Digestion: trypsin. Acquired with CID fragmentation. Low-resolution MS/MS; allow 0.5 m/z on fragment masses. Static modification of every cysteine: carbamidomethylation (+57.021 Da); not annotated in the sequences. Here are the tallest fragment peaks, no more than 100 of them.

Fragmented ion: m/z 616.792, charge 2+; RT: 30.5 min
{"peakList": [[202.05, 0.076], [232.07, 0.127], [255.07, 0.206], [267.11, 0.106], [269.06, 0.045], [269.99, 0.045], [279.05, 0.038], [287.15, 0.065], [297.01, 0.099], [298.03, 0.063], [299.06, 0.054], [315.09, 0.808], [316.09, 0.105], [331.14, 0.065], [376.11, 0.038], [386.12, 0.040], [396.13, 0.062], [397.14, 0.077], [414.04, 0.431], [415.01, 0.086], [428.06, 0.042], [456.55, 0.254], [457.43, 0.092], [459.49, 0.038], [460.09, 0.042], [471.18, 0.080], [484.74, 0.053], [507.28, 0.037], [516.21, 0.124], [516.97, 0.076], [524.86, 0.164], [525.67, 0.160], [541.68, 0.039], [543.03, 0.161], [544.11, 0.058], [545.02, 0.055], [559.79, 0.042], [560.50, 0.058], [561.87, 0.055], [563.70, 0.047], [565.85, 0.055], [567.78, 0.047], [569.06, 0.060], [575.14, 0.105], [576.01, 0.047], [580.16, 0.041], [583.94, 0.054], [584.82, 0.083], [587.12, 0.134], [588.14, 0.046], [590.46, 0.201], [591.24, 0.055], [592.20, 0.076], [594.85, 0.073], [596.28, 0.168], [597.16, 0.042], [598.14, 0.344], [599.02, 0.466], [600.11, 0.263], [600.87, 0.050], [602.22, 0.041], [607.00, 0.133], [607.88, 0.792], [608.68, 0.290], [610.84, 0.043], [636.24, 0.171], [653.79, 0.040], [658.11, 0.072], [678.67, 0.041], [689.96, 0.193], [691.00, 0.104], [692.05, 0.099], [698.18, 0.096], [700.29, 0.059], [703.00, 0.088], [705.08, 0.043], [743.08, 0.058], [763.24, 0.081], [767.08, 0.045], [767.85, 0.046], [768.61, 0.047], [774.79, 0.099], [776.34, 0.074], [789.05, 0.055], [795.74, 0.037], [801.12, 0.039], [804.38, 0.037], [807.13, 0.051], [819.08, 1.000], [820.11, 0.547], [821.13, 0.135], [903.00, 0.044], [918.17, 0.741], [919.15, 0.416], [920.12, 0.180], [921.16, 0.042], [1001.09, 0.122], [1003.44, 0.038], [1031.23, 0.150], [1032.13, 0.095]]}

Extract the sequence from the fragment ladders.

The precursor at m/z 616.792, charge 2+, has a neutral mass of 1231.569 Da.

The y ions, taken from the C-terminus, build up from water plus a proton (19.018):
y2 232.07: +213.05 = a gap that may be G + R, or N + V (this step gives no order)
y3 331.14: +99.07 = V
y4 460.09: +128.95 = E
y5 575.14: +115.05 = D
y6 689.96: +114.82 = D
y7 819.08: +129.12 = E
y8 918.17: +99.09 = V
y9 1031.23: +113.06 = L/I
From the last y ion to the intact peptide (MH+): 201.35 = a gap that may be N + S (this step gives no order)

b series | from N-terminus | start H+ (1.007):
b 315.09: +314.08 = a gap that may be K/Q + W (this step gives no order)
b 414.04: +98.95 = V
b 543.03: +128.99 = E
b 658.11: +115.08 = D
b 1001.09: +342.98 = an unread stretch
MH+ less water exceeds the last b ion by 213.48, corresponding to a gap that may be G + R, or N + V (this step gives no order)

So far the sequence reads [gap 201.35]LVEDDEV[gap 213.05], with masses in place of the unread parts. L stands for leucine or isoleucine, which have the same mass.

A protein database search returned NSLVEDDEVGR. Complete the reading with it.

NS accounts for the 201.35 gap (calc. 201.075).
GR accounts for the 213.05 gap (calc. 213.123).
Whole peptide: calculated 1231.568 Da, measured 1231.569.

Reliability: very strong, 99%
Peak identities: 819.08 [y7+] | 315.09 [b3+] | 607.88 [parent-H2O++] | 918.17 [y8+] | 820.11 [y7+ isotope] | 414.04 [b4+] | 919.15 [y8+ isotope] | 689.96 [y6+] | 543.03 [b5+] | 1031.23 [y9+] | 232.07 [y2+] | 516.21 [y9++] | 1001.09 [b9+] | 575.14 [y5+] | 691.00 [y6+ isotope] | 297.01 [b3-H2O+] | 1032.13 [y9+ isotope] | 415.01 [b4+ isotope] | 397.14 [b4-NH3+] | 658.11 [b6+] | 331.14 [y3+] | 396.13 [b4-H2O+] | 544.11 [b5+ isotope] | 576.01 [y5+ isotope] | 460.09 [y4+] | 386.12 [a4+] | 801.12 [y7-H2O+]